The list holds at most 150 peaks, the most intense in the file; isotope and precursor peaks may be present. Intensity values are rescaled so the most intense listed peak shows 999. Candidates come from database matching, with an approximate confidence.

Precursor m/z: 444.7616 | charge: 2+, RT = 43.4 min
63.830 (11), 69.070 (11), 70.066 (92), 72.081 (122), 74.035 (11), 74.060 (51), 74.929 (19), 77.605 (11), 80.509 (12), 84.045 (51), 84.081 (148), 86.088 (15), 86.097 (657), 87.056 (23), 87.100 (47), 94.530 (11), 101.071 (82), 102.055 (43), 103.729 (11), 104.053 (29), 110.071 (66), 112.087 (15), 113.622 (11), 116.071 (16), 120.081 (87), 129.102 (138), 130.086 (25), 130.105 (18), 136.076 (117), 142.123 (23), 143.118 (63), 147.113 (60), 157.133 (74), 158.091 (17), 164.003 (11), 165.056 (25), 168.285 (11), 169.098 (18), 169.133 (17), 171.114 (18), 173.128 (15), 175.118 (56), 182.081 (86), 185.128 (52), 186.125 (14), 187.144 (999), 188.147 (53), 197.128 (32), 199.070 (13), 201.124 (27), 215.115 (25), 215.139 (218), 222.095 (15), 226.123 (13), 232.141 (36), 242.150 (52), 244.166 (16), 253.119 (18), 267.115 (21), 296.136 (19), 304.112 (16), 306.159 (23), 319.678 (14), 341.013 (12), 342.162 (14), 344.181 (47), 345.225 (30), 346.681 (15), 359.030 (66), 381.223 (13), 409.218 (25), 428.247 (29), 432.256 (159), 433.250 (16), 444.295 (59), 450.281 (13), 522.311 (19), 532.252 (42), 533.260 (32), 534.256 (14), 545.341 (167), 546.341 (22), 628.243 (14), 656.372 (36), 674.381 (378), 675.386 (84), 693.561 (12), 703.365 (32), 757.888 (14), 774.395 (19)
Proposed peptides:
1. TIEISLGR: 0.99
Calculated monoisotopic mass: 887.5076 Da | Mass error: +1.1 ppm | Intensity explained: 61% | Observed mass: 887.509 Da
Annotation:
a1	74.06
immonium E-H2O	84.05
immonium L/I	86.10
immonium L/I iso1	87.10
immonium E	102.06
immonium R-NH3	112.09
internal-LG-CO	143.12
y1-NH3	158.09
internal-LG	171.11
internal-IS-CO	173.13
y1	175.12
a2	187.14
a2 iso1	188.15
b2-H2O	197.13
internal-IS	201.12
y2-NH3	215.12
b2	215.14
y2	232.14
b3	344.18
y3	345.23
y4	432.26
y5	545.34
y5 iso1	546.34
y6-H2O	656.37
y6	674.38
y6 iso1	675.39

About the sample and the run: Species of origin: Maribacter sp. MAR_2009_72. Recorded for this sample: strain: MAR_2009_72 (DSM 29384); material: cells; medium: HaHa_100V with 0.3 g/L casamino acids; treatment: galactose; dose: 2 g/L; time: harvest at OD600 0.25. The peptides come from proteins digested with trypsin. Acquired on Q Exactive HF with HCD.